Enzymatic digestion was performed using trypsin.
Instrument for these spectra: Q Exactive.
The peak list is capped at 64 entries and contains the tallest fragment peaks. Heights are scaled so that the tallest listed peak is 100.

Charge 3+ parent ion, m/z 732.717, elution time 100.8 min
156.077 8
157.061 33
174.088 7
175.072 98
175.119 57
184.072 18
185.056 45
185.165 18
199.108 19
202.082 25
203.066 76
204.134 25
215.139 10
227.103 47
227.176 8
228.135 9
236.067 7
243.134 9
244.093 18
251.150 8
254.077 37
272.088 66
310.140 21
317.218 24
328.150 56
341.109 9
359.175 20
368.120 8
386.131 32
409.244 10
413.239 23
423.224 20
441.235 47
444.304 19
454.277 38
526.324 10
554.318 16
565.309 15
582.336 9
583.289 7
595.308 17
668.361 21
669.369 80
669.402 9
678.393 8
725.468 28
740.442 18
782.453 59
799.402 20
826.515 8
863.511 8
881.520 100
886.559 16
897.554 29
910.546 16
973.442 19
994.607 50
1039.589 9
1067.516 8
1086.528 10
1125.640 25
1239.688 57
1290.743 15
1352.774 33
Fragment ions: 204.134 [y2+ +GK] | 317.218 [y3+ +L] | 454.277 [y4+ +H] | 582.336 [y5+ +Q] | 669.369 [y6+ +S] | 782.453 [y7+ +L] | 881.520 [y8+ +V] | 994.607 [y9+ +I] | 1125.640 [y10+ +M] | 1239.688 [y11+ +N] | 1352.774 [y12+ +I] | 203.066 [b2+ +DS] | 565.309 [y5-NH3+] | 863.511 [y8-H2O+] | 554.318 [y10-H2O++] | 185.056 [b2-H2O+] | 272.088 [b3-H2O+] | 386.131 [b4-H2O+] | 175.072 [a2+] | 174.088 [int. SN-CO] | 184.072 [int. SN-H2O] | 199.108 [int. PE-CO] | 202.082 [int. SN] | 215.139 [int. TL] | 227.103 [int. PE] | 227.176 [int. LI] | 228.135 [int. IN] | 251.150 [int. HL] | 310.140 [int. PET-H2O] | 328.150 [int. PET] | 359.175 [int. INM] | 441.235 [int. PETL] | 668.361 [int. PETLIN]
Candidate sequences: {"DSSNPETLINMIVLSQHLGK": 0.99}
PTMs: none
Backbone bonds with an ion: 12 of 19
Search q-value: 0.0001
Order not shown by the fragments: D1-S2, S3-L8, G19-K20